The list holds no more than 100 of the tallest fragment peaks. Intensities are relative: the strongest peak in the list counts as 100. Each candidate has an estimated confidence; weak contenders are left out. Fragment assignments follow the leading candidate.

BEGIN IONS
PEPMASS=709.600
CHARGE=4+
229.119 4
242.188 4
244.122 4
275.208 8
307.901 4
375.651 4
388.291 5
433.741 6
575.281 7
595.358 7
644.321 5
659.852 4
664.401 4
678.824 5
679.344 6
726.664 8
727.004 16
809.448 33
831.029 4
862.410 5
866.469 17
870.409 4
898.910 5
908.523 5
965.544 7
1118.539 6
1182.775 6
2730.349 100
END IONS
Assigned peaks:
mz,ion
275.208,y2
388.291,y3
870.409,y14²⁺
595.358,b5
866.469,b7
433.741,b7²⁺
965.544,b8
Plausible peptides:
#1 LVRPEVD[Carbamidomethyl]VMC[Carbamidomethyl]TAFHDNEETFLKK - 25%
#2 [Carbamidomethyl]-LVRPEVDVMC[Carbamidomethyl]TAFHDNEETFLKK - 10%
#3 something unlisted - 65%
Precursor neutral mass: 2834.371 Da

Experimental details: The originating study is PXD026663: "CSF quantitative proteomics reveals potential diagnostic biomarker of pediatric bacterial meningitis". The analysed material came from Homo sapiens. The sample: material: cerebrospinal fluid. Digestion was done with trypsin. The measurements were made on Q Exactive. Where isotope peaks gave a fragment's charge, it was converted to its singly charged m/z.